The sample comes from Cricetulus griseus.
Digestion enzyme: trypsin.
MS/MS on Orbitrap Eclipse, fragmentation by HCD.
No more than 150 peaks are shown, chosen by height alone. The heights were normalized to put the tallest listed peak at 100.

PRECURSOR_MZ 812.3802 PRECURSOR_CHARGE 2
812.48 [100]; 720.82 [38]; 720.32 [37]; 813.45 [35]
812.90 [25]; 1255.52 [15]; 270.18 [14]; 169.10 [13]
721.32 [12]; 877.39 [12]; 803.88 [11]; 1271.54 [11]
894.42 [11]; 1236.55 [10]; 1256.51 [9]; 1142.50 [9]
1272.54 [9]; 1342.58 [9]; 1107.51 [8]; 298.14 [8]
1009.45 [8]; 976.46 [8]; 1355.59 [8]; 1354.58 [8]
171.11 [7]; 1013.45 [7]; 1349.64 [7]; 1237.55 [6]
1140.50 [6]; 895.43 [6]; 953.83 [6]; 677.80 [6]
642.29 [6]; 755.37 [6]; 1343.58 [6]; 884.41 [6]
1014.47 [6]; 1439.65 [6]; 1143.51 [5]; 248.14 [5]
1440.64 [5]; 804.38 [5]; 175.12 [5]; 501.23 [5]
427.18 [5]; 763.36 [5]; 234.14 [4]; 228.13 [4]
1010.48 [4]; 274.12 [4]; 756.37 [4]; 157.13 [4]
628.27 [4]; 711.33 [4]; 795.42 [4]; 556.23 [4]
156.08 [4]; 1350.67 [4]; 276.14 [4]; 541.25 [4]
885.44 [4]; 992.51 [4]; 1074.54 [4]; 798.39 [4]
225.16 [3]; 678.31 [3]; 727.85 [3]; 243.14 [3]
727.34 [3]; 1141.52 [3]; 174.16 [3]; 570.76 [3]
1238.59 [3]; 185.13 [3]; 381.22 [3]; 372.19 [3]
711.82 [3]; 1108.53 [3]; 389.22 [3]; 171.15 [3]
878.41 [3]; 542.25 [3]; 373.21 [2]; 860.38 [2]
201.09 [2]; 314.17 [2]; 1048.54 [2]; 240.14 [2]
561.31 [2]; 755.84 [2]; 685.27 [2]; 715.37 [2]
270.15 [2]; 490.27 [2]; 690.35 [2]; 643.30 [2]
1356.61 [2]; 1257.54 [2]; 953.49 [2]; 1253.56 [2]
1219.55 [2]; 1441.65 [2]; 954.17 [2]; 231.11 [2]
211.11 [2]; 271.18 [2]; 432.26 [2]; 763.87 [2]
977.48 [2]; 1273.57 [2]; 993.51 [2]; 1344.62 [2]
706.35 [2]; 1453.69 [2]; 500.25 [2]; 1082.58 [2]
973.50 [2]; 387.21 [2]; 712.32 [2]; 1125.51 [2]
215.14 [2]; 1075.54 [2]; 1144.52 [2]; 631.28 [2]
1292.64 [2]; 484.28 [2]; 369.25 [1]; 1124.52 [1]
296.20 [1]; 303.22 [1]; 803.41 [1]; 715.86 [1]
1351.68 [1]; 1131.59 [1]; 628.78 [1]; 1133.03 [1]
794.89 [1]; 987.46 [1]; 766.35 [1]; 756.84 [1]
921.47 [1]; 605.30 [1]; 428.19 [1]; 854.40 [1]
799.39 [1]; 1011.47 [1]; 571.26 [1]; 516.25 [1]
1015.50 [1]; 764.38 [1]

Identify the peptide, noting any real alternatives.
1. LAPAEEEELTC[Carbamidomethyl]FSK (99%)

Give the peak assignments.
- a2, 157.13
- b2, 185.13
- y2, 234.14
- int(APA), 240.14
- int(PAE), 298.14
- y3, 381.22
- int(PAEE), 427.18
- int(PAEE) 13C, 428.19
- y4, 541.25
- y4 13C, 542.25
- y5, 642.29
- int(PAEEEE), 685.27
- y12-H2O 2+, 711.33
- y12-H2O 2+ 13C, 711.82
- y12-H2O 2+ 13C2, 712.32
- y12 2+, 720.32
- y12 2+ 13C, 720.82
- y12 2+ 13C2, 721.32
- y6, 755.37
- y13 2+, 755.84
- y6 13C, 756.37
- precursor-NH3 2+, 803.88
- precursor-NH3 2+ 13C, 804.38
- y7, 884.41
- y8, 1013.45
- y9, 1142.50
- y9 13C, 1143.51
- y9 13C2, 1144.52
- y10-H2O, 1253.56
- y10, 1271.54
- y10 13C, 1272.54
- y11, 1342.58
- y11 13C, 1343.58
- y12, 1439.65
- y12 13C, 1440.64
- y12 13C2, 1441.65

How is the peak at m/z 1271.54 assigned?
Ion: y10. m/z: 1271.54. Corresponds to the last 10 residues (EEEELTCFSK), charge 1+.